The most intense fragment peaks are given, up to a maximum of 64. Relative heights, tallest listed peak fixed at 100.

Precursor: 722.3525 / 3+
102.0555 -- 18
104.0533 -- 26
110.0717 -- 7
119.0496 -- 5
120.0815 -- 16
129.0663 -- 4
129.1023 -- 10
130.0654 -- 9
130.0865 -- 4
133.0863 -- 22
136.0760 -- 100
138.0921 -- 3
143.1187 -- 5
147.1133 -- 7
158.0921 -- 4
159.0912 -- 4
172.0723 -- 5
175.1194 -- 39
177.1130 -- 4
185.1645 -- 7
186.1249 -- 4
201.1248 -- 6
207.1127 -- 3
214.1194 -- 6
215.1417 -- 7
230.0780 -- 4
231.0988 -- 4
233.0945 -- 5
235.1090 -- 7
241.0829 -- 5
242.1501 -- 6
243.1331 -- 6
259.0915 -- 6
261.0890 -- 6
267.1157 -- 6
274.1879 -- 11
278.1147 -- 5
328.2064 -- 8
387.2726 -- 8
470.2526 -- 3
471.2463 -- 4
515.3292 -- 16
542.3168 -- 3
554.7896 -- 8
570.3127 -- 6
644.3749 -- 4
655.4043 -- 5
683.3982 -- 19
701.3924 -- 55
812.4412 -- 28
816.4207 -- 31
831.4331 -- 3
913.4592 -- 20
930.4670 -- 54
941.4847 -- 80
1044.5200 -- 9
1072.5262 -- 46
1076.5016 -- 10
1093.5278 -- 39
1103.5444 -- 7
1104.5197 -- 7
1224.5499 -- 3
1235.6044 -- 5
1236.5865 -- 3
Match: GLRGWLEEMYNDGEQLVR
Reliability: very strong, 99%
Modifications: none
Elemental formula: C94H145N27O30S
Cleavages seen: 13 of 17
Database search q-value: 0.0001
Annotated peaks: 102.0555 immonium E | 104.0533 immonium M | 136.0760 immonium Y | 143.1187 a2 | 158.0921 y1-NH3 | 159.0912 immonium W | 175.1194 y1 | 230.0780 int. ND | 231.0988 int. EE-CO | 233.0945 int. EM-CO | 241.0829 int. EE-H2O | 242.1501 int. QL | 243.1331 int. LE | 259.0915 int. EE | 261.0890 int. EM | 274.1879 y2 | 278.1147 int. YN | 387.2726 y3 | 471.2463 b8²⁺ | 515.3292 y4 | 542.3168 a5 | 570.3127 b5 | 644.3749 y5 | 655.4043 a6 | 683.3982 b6 | 701.3924 y6 | 812.4412 b7 | 816.4207 y7 | 930.4670 y8 | 941.4847 b8 | 1072.5262 b9 | 1076.5016 y9-NH3 | 1093.5278 y9

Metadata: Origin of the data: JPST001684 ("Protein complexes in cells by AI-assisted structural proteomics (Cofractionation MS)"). Organism(s): Bacillus subtilis subsp. subtilis str. 168. Experimental condition: strain: 168. Enzyme used for proteolysis: trypsin. Acquisition instrument: Q Exactive.